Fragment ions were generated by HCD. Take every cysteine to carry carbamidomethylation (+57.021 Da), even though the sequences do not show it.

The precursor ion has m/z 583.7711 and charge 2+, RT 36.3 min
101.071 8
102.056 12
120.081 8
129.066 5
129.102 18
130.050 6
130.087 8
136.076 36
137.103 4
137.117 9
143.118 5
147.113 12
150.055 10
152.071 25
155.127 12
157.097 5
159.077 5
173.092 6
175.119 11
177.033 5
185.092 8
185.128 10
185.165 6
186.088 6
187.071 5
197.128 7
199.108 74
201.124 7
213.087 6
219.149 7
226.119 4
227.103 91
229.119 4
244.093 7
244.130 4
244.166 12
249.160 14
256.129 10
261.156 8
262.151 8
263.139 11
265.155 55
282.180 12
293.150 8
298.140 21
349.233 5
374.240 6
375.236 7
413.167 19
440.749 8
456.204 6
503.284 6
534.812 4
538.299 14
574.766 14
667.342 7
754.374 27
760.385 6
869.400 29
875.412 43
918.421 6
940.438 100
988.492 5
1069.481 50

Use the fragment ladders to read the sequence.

Precursor (2+) at m/z 583.7711: neutral mass 1165.528 Da.

The y-ion series, read from the C-terminus, with a start of 19.018 (water plus a proton):
y1 175.119: +156.101 = R
y2 262.151: +87.032 = S
y3 375.236: +113.085 = L/I
y4 538.299: +163.063 = Y
y5 667.342: +129.043 = E
y6 754.374: +87.032 = S
y7 869.400: +115.026 = D
y8 940.438: +71.038 = A
y9 1069.481: +129.043 = E
Whole peptide (MH+) minus the last y ion: 97.05 = P

We read the b series from the N-terminus, starting from a proton (1.007):
b2 227.103: +226.096 = tentatively E + P, order unknown
b3 298.140: +71.037 = A
b4 413.167: +115.027 = D

Assigned peptide PEADSEYLSR, theoretical mass 1165.525 Da. The steps do not tell L from I, so the letters chosen there are not shown by the ladders.

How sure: 0.99
Identified fragments: y1 = 175.12 | y2 = 262.15 | y3 = 375.24 | y4 = 538.30 | y5 = 667.34 | y6 = 754.37 | y7 = 869.40 | y8 = 940.44 | y9 = 1069.48 | b2 = 227.10 | b3 = 298.14 | b4 = 413.17 | a2 = 199.11 | precursor-H2O++ = 574.77 | AD-CO internal = 159.08 | AD internal = 187.07 | LS internal = 201.12 | E immonium = 102.06 | Y immonium = 136.08